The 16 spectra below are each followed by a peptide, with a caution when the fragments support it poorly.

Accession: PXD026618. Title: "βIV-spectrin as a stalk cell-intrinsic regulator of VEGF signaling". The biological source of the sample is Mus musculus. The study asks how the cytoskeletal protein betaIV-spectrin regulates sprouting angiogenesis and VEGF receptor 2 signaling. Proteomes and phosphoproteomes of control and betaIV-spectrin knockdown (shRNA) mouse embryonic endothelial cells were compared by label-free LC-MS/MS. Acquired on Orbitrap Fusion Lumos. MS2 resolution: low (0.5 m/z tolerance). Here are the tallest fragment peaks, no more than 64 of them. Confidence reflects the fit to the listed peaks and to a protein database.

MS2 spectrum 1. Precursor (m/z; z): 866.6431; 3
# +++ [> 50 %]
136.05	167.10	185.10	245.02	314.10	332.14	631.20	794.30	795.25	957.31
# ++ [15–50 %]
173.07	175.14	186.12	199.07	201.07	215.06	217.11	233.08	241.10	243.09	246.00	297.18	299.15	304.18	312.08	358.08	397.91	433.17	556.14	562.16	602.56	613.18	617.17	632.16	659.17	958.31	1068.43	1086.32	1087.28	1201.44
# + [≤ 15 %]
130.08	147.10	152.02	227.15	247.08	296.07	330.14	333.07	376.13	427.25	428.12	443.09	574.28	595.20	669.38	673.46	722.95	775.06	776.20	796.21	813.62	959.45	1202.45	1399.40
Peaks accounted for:
- 175.14: y1
- 304.18: y2
- 433.17: y3
- 217.11: y3++
- 562.16: y4
- 376.13: b3
- 631.20: y5-H3PO4
- 794.30: y6-H3PO4
- 397.91: y6-H3PO4++
- 957.31: y7-H3PO4
- 1086.32: y8-H3PO4
- 243.09: b2-H2O
- 358.08: b3-H2O
- 574.28: b5-H2O
- 659.17: b12-H3PO4++
- 233.08: a2
- 1201.44: y9-H3PO4 or b11-H3PO4
- 136.05: imm. Y
- 632.16: y5-H3PO4 13C
- 795.25: y6-H3PO4 13C
- 958.31: y7-H3PO4 13C
- 1087.28: y8-H3PO4 13C
Leading candidate: EMDESLANLS[Phospho]EDEYYS[Phospho]EEER - 60% / EMDES[Phospho]LANLSEDEYYS[Phospho]EEER - 35%

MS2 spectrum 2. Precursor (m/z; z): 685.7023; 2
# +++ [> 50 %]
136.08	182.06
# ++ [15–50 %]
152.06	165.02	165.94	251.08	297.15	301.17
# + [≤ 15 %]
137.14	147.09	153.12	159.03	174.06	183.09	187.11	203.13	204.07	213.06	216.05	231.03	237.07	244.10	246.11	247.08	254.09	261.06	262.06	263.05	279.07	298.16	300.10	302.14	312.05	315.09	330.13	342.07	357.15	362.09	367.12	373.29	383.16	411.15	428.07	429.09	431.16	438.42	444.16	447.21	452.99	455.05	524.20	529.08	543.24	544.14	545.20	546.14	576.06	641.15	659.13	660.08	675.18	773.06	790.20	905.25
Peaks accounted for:
- 182.06: y1
- 297.15: y2
- 247.08: b2
- 362.09: b3
- 529.08: b4
- 773.06: b6
- 165.02: y1-NH3
- 279.07: y2-H2O
- 431.16: b4-H3PO4
- 546.14: b5-H3PO4
- 675.18: b6-H3PO4
- 790.20: b7-H3PO4
- 905.25: b8-H3PO4
- 136.08: imm. Y
Leading candidate: VM[Oxidation]DS[Phospho]DEDDADY - 99%
Precursor error: -0.3 ppm

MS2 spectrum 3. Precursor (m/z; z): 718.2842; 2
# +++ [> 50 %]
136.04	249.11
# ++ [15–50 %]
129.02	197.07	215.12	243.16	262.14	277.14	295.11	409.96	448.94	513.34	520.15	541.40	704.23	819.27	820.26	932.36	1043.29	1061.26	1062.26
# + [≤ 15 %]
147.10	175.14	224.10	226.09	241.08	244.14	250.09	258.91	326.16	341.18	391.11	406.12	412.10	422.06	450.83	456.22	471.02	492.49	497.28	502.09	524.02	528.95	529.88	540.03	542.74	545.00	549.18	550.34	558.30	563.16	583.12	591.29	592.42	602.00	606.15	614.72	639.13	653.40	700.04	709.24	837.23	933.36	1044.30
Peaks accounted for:
- 175.14: y1
- 262.14: y2
- 391.11: y3
- 520.15: y4
- 277.14: b2
- 406.12: b3
- 704.23: y6-H3PO4
- 819.27: y7-H3PO4
- 932.36: y8-H3PO4
- 1061.26: y9-H3PO4
- 249.11: a2
- 709.24: precursor-H2O++
- 820.26: y7-H3PO4 13C
- 933.36: y8-H3PO4 13C
- 1062.26: y9-H3PO4 13C
Leading candidate: YLEIDS[Phospho]DEESR - 95%
Precursor error: -0.9 ppm

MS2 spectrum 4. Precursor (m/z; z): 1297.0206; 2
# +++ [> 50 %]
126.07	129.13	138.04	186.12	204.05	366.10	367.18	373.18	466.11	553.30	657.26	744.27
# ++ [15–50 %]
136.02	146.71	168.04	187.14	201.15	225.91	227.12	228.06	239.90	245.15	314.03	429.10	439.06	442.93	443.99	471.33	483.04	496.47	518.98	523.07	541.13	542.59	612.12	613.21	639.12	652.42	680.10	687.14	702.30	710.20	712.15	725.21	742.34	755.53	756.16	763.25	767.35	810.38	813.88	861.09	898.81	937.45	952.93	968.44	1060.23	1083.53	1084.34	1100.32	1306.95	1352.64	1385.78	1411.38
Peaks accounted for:
- 204.05: y2
- 367.18: y3
- 466.11: y4
- 553.30: y5
- 652.42: y6
- 767.35: y7
- 245.15: b2
- 373.18: b3
- 443.99: b4
- 1083.53: b9
- 813.88: b14++
- 129.13: y1-H2O
- 186.12: y2-H2O
- 227.12: b2-H2O
- 541.13: b5-H2O
- 937.45: b8-NH3
- 1100.32: b10-H3PO4
- 756.16: y14++ or b13++
- 136.02: imm. Y
Leading candidate: EDKADS[Phospho]DLEDSPEDEADVSVYGK - 65% / EDKADSDLEDS[Phospho]PEDEADVSVYGK - 30%

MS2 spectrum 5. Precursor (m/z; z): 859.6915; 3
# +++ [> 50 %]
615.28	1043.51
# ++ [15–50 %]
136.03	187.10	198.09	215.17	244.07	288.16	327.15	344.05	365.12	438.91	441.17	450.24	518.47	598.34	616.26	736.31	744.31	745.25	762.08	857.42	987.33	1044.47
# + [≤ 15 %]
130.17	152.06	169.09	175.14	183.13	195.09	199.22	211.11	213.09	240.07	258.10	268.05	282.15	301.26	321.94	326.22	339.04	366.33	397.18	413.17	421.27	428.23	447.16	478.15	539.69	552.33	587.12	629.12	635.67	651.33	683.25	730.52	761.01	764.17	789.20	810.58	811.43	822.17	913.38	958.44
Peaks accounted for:
- 175.14: y1
- 288.16: y2
- 615.28: y5
- 744.31: y6
- 857.42: y7
- 1043.51: y9
- 736.31: y13++
- 198.09: b3-H3PO4
- 268.05: a3
- 616.26: y5 13C
- 745.25: y6 13C
- 1044.47: y9 13C
Leading candidate: GS[Phospho]AEGTS[Phospho]DLEQEGLGEIEPTEIR - 45% / GS[Phospho]AEGT[Phospho]SDLEQEGLGEIEPTEIR - 25% / GSAEGT[Phospho]S[Phospho]DLEQEGLGEIEPTEIR - 15%

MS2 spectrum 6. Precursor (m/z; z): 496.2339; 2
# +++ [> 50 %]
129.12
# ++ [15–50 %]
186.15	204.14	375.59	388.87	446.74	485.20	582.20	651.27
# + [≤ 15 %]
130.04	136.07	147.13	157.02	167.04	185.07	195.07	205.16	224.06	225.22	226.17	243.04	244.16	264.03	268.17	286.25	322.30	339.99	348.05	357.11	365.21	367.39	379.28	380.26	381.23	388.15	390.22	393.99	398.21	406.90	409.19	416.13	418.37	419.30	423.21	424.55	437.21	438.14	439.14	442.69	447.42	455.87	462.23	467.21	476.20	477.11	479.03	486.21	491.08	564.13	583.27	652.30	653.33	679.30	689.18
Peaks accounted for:
- 147.13: y1
- 204.14: y2
- 388.15: y4
- 485.20: y5
- 652.30: y6
- 129.12: y1-H2O
- 186.15: y2-H2O
- 651.27: y7-H3PO4
- 390.22: y8-H3PO4++
- 225.22: b3-H2O
- 226.17: b3-NH3
- 409.19: b5-H3PO4
- 447.42: precursor-H3PO4++
- 486.21: y5 13C
- 653.33: y6 13C
Leading candidate: GGKPS[Phospho]PPSGK - 99%
Precursor error: -0.3 ppm

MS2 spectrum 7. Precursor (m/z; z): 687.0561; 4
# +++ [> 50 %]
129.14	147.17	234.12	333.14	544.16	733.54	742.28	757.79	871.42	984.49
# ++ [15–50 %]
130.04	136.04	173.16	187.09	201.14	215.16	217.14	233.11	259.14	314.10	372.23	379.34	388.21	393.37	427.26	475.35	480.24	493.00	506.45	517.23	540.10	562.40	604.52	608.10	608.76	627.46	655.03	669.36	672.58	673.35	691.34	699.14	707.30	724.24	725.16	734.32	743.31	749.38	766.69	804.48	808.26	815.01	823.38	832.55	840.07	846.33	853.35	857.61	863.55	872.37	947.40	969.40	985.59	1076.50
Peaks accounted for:
- 147.17: y1
- 372.23: y3
- 187.09: y3++
- 725.16: y6
- 969.40: y8
- 393.37: b7++
- 832.55: b15++
- 627.46: y6-H3PO4
Leading candidate: SKDHFGLEGDEESTMLEDSVS[Phospho]PKK - 95%
Precursor error: +2.4 ppm

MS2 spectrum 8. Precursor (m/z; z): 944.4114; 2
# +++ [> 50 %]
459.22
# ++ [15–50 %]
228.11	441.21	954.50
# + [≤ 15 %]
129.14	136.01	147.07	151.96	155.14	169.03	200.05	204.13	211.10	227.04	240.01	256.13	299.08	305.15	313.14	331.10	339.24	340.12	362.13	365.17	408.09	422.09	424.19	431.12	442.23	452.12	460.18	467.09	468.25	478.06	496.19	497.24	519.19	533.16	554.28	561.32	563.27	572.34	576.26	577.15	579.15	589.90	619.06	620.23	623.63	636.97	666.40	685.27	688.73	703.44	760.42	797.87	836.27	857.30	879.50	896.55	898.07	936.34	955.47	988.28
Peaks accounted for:
- 147.07: y1
- 204.13: y2
- 305.15: y3
- 362.13: y4
- 459.22: y5
- 572.34: y6
- 760.42: y8
- 954.50: y10
- 478.06: y10++
- 228.11: b2
- 299.08: b3
- 129.14: y1-H2O
- 441.21: y5-H2O
- 554.28: y6-H2O
- 211.10: b2-NH3
- 836.27: b8-H3PO4
- 200.05: a2
- 452.12: a4
- 460.18: y5 13C
- 955.47: y10 13C
Leading candidate: NLAT[Phospho]SADT[Phospho]PPSTIPGTGK - 50% / NLATS[Phospho]ADT[Phospho]PPSTIPGTGK - 40% / NLAT[Phospho]S[Phospho]ADTPPSTIPGTGK - 10%

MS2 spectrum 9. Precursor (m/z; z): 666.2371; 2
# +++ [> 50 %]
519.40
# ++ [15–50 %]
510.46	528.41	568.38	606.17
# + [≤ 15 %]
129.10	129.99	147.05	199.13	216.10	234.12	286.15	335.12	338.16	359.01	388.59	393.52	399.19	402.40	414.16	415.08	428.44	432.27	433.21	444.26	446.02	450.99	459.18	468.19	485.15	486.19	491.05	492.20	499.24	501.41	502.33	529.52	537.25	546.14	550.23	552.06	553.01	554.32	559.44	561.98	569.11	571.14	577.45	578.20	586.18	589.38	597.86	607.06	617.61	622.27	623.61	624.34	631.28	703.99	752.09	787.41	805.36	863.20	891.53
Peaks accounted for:
- 147.05: y1
- 234.12: y2
- 335.12: y3
- 432.27: y4
- 286.15: b2
- 399.19: b3
- 216.10: y2-H2O
- 468.19: b4-H3PO4
- 129.10: a1 or y1-H2O
- 433.21: y4 13C
Leading candidate: REIS[Phospho]S[Phospho]S[Phospho]PTSK - 98%
Precursor error: -0.9 ppm

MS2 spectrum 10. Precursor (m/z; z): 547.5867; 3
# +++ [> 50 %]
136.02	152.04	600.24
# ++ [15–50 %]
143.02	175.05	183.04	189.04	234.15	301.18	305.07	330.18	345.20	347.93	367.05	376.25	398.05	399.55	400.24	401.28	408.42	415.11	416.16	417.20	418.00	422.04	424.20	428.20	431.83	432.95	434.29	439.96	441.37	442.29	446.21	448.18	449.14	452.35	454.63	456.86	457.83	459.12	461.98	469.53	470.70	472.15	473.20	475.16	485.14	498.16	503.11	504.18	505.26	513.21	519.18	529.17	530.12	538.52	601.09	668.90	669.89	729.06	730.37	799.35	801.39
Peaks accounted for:
- 175.05: y1
- 152.04: y2++
- 416.16: y3
- 529.17: y4
- 730.37: y6
- 801.39: y7
- 469.53: y8++
- 600.24: y10++
- 400.24: y10+++
- 189.04: b2
- 136.02: imm. Y
Leading candidate: STSS[Phospho]PYHASNLLQR - 80% / STS[Phospho]SPYHASNLLQR - 15%

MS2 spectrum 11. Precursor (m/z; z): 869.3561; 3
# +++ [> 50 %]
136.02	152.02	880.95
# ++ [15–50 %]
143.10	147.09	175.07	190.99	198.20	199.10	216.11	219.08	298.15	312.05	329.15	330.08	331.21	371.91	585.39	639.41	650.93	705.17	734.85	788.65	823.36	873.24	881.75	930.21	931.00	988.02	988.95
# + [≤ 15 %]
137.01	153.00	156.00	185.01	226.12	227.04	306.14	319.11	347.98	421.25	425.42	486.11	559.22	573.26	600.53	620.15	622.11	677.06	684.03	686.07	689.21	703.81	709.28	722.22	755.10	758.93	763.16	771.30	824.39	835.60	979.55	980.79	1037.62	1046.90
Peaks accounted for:
- 175.07: y1
- 331.21: y2
- 689.21: y5
- 639.41: y10++
- 703.81: y11++
- 979.55: y16++
- 219.08: b2
- 306.14: b3
- 600.53: b11++
- 880.95: y15-H3PO4++
- 988.02: y17-H3PO4++
- 190.99: a2
Leading candidate: SMSQVDVDS[Phospho]GIENMEVDENDRR via the M+1 peak - 98%

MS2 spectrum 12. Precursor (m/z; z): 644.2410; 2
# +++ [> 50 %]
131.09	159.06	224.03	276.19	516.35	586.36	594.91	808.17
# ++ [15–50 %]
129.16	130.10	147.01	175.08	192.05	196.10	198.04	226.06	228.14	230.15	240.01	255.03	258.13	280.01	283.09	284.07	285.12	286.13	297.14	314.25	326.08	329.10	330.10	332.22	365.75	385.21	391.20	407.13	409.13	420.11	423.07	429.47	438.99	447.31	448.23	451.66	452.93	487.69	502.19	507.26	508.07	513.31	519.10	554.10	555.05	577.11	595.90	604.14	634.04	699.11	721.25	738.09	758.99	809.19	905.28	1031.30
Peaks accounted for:
- 147.01: y1
- 276.19: y2
- 391.20: y3
- 519.10: y4
- 634.04: y5
- 721.25: y6
- 808.17: y7
- 905.28: y8
- 159.06: b2
- 502.19: y4-NH3
- 487.69: y9-H3PO4++
- 1031.30: y10-H3PO4
- 516.35: y10-H3PO4++
- 198.04: b3-H2O
- 285.12: b4-H3PO4
- 131.09: a2
- 594.91: precursor-H3PO4++
- 809.19: y7 13C
Leading candidate: SAGS[Phospho]PSSDQDEK - 98%
Precursor error: +0.8 ppm

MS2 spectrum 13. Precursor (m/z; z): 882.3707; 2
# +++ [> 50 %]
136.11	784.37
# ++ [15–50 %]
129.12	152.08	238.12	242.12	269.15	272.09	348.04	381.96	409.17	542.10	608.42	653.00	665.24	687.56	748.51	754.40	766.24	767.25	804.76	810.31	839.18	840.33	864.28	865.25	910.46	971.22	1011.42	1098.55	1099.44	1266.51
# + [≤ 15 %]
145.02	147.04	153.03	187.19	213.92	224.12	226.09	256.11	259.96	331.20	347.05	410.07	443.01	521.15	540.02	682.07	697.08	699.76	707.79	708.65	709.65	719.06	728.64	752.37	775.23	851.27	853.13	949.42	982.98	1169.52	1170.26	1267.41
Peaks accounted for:
- 147.04: y1
- 259.96: y2
- 347.05: y3
- 521.15: y5
- 608.42: y6
- 665.24: y7
- 752.37: y8
- 839.18: y9
- 910.46: y10
- 1011.42: y11
- 1098.55: y12
- 1169.52: y13
- 1266.51: y14
- 187.19: b2
- 331.20: b4
- 129.12: y1-H2O
- 242.12: y2-H2O
- 256.11: b3-H2O
- 840.33: y9 13C
- 1267.41: y14 13C
Leading candidate: DASGS[Phospho]PASTASSGSSSSLK - 95% / DAS[Phospho]GSPASTASSGSSSSLK - 5%
Precursor error: +0.6 ppm

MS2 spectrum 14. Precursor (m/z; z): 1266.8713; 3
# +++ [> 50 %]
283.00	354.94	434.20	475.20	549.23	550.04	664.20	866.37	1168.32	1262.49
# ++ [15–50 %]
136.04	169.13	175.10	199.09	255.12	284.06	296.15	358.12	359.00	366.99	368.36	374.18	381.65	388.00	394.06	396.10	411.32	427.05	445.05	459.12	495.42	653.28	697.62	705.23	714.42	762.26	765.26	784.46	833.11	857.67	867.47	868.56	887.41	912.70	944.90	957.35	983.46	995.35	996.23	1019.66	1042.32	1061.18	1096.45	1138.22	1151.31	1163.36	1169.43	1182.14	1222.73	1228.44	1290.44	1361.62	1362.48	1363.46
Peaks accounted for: no ion series assigned
Leading candidate: none found

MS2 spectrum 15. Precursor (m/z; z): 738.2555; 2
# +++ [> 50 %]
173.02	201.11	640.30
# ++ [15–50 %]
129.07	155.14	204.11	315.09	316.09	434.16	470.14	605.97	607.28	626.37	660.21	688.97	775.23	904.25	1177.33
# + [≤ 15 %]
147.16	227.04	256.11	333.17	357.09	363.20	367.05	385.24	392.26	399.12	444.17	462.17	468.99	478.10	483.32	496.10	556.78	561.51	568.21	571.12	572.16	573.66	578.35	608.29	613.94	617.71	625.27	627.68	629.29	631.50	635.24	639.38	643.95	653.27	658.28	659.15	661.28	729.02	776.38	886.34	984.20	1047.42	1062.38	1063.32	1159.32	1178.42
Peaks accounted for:
- 147.16: y1
- 204.11: y2
- 333.17: y3
- 462.17: y4
- 201.11: b2
- 129.07: y1-H2O
- 315.09: y3-H2O
- 444.17: y4-H2O
- 660.21: y6-H3PO4
- 775.23: y7-H3PO4
- 904.25: y8-H3PO4
- 1062.38: y10-H3PO4
- 173.02: a2
- 776.38: y7-H3PO4 13C
- 1063.32: y10-H3PO4 13C
Leading candidate: AEDGTEDS[Phospho]EEEGK - 98%
Precursor error: -1.4 ppm

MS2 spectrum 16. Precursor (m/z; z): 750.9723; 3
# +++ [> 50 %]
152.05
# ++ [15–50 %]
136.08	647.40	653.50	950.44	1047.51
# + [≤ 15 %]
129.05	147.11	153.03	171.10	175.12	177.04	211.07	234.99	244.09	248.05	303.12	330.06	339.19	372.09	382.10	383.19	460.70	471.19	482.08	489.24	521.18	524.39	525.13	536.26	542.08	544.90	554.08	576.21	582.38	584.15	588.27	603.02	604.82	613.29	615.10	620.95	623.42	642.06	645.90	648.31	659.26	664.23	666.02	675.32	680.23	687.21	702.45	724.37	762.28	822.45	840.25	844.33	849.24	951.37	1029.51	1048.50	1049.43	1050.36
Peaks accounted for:
- 175.12: y1
- 303.12: y2
- 152.05: y2++
- 489.24: y4
- 647.40: y6
- 762.28: y7
- 382.10: y7++
- 849.24: y8
- 950.44: y9
- 1047.51: y10
- 524.39: y10++
- 234.99: b2
- 620.95: b6
- 471.19: y4-H2O
- 1029.51: y10-H2O
- 659.26: y13-H3PO4++
- 648.31: y6 13C
- 951.37: y9 13C
- 1048.50: y10 13C
Leading candidate: M[Oxidation]SPMGTASGSNS[Phospho]PTSDSASVQR - 45% / MSPM[Oxidation]GTASGSNS[Phospho]PTSDSASVQR - 20% / M[Oxidation]SPMGTASGS[Phospho]NSPTSDSASVQR - 15% / M[Oxidation]S[Phospho]PMGTASGSNSPTSDSASVQR - 10%